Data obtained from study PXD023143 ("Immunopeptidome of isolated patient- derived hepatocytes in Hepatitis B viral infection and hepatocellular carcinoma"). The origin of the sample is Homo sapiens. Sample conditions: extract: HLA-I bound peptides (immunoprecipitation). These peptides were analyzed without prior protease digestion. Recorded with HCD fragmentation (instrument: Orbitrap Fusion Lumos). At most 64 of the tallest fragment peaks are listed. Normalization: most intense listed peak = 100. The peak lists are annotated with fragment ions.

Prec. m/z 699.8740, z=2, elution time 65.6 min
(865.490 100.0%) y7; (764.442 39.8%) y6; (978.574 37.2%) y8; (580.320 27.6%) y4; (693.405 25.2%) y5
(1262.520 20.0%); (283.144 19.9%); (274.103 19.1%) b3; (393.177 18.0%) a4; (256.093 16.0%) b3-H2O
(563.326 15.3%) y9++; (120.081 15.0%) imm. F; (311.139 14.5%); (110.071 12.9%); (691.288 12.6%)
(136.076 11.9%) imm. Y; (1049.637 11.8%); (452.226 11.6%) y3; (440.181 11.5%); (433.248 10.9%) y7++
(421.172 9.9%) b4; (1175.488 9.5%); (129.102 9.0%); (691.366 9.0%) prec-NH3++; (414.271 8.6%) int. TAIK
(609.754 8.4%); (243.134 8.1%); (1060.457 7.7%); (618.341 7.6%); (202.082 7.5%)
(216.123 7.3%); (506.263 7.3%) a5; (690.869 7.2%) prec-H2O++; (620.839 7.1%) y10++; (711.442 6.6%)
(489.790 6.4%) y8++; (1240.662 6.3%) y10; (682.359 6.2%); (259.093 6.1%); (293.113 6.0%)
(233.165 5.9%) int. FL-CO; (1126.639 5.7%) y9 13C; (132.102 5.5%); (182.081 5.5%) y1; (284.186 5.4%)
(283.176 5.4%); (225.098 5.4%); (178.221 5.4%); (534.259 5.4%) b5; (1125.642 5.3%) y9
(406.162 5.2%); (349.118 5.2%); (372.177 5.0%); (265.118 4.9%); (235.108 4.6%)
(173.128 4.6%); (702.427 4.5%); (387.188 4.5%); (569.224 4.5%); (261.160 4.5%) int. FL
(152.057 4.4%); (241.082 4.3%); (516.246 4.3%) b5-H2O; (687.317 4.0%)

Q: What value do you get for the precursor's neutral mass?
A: From (m/z − 1.00728) × 2 we get 1397.733 Da.

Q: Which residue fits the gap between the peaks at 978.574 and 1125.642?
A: The observed gap, 147.068, agrees with the residue mass of phenylalanine (F), 147.068.

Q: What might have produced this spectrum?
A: GTDFLTAIKNRY [0.99]

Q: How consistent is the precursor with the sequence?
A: The calculated m/z equals 699.8724; accordingly, the error equals +2.2 ppm.

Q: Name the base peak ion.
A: m/z 865.490 is assigned as y7, that is, the last 7 residues (TAIKNRY), charge 1+.

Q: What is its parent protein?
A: Tubulin-specific chaperone E (TBCE, Q15813), residues 78 to 89.

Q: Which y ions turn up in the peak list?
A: y1, y3, y4, y5, y6, y7, y8, y9 and y10.